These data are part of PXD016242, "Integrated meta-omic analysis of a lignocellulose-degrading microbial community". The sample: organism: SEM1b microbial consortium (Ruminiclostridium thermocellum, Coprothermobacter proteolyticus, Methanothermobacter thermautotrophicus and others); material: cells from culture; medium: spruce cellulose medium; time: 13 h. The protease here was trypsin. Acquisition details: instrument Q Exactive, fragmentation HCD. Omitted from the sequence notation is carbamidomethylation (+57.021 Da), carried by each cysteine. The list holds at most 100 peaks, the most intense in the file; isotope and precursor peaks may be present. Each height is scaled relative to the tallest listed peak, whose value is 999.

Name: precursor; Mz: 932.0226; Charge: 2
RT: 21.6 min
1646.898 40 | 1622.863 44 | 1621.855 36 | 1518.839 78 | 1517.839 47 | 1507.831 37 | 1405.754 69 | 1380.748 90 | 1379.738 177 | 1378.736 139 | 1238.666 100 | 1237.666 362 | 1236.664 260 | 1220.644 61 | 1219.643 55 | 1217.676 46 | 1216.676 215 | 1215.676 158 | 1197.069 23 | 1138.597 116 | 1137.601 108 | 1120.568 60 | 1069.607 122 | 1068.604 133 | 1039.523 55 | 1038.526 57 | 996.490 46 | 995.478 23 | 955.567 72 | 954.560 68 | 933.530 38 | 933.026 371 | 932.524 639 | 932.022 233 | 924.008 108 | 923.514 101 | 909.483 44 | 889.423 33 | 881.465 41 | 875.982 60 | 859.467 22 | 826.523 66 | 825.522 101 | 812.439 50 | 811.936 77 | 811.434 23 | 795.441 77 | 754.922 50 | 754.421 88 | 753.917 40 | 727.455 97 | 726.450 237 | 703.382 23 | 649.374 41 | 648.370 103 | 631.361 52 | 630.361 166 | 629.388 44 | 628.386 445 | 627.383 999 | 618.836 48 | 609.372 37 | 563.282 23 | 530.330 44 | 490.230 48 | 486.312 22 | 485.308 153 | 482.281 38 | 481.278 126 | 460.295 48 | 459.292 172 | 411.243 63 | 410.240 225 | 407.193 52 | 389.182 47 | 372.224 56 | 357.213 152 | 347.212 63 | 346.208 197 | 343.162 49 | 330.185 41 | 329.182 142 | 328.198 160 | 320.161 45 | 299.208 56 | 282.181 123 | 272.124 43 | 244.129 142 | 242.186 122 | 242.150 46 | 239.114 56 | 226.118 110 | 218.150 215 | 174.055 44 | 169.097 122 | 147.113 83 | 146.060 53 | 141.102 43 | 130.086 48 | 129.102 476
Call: LKDKYFNEVVPALQAK
Est. probability: 99%
PTMs: none
Monoisotopic mass: 1862.0302 Da
Precursor mass error: +0.2 ppm
Matched intensity: 80%
Bonds covered: 14 of 15
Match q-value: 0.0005
Source protein: Large ribosomal subunit protein uL5 (rplE, A3DJI4)
Residues: 6-21
Species: Acetivibrio thermocellus
Labelled peaks: y1-H2O = 129.10; y1-NH3 = 130.09; PA-CO internal = 141.10; y1 = 147.11; PA internal = 169.10; y2 = 218.15; LQ internal = 242.15; b2 = 242.19; KD internal = 244.13; PAL internal = 282.18; y3-H2O = 328.20; y3-NH3 = 329.18; y3-NH3 iso1 = 330.19; NEV internal = 343.16; y3 = 346.21; y3 iso1 = 347.21; b3 = 357.21; KDK internal = 372.22; DKY internal = 407.19; PALQ internal = 410.24; PALQ internal iso1 = 411.24; y4 = 459.29; y4 iso1 = 460.30; PALQA internal = 481.28; PALQA internal iso1 = 482.28; b4 = 485.31; b4 iso1 = 486.31; FNEV internal = 490.23; y5 = 530.33; b10++ = 618.84; y6 = 627.38; y6 iso1 = 628.39; y6 iso2 = 629.39; b5-H2O = 630.36; b5-H2O iso1 = 631.36; b5 = 648.37; b5 iso1 = 649.37; y7 = 726.45; y7 iso1 = 727.46; y13++ = 753.92; b6 = 795.44; y14++ = 811.43; y8 = 825.52; y8 iso1 = 826.52; b7 = 909.48; precursor-NH3++ = 923.51; precursor-NH3++ iso1 = 924.01; precursor++ = 932.02; y9 = 954.56; y9 iso1 = 955.57; b8 = 1038.53; b8 iso1 = 1039.52; y10 = 1068.60; y10 iso1 = 1069.61; b9-NH3 = 1120.57; b9 = 1137.60; b9 iso1 = 1138.60; y11 = 1215.68; y11 iso1 = 1216.68; y11 iso2 = 1217.68; b10-NH3 = 1219.64; b10-NH3 iso1 = 1220.64; b10 = 1236.66; b10 iso1 = 1237.67; b10 iso2 = 1238.67; y12 = 1378.74; y12 iso1 = 1379.74; y12 iso2 = 1380.75; b13 = 1517.84; b13 iso1 = 1518.84; y14 = 1621.86; y14 iso1 = 1622.86